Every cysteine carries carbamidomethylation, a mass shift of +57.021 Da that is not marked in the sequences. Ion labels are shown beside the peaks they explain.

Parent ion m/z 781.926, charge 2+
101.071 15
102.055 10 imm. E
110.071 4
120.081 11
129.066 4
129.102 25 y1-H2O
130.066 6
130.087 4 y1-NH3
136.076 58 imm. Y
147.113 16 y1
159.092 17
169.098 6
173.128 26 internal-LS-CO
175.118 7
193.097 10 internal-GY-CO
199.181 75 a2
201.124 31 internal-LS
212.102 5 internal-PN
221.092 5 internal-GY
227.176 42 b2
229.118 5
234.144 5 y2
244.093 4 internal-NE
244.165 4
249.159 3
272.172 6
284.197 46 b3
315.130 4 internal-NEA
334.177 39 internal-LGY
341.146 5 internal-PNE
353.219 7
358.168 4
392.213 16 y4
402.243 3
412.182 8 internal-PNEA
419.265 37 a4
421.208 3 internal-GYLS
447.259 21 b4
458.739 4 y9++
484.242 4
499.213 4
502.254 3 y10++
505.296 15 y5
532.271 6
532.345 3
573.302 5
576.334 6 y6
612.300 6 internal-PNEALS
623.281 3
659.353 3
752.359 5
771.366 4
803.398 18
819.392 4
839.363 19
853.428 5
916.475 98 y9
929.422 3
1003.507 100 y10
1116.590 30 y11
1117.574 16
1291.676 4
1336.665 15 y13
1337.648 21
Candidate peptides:
1. LLGYLSPNEALSASK | 99%
Intensity explained: 77%
Protein: DNA-directed RNA polymerase subunit beta (Tb11.03.0450, Q387I8)
Taxon: Trypanosoma brucei

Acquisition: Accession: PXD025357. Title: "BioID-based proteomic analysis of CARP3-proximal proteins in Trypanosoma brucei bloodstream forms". Derived from Trypanosoma brucei. Sample details: material: cells; time: bloodstream form. The proteins underwent trypsin digestion. Instrument = Q Exactive. The peak lists were processed by MaxQuant, which moves fragments of known charge to their 1+ m/z.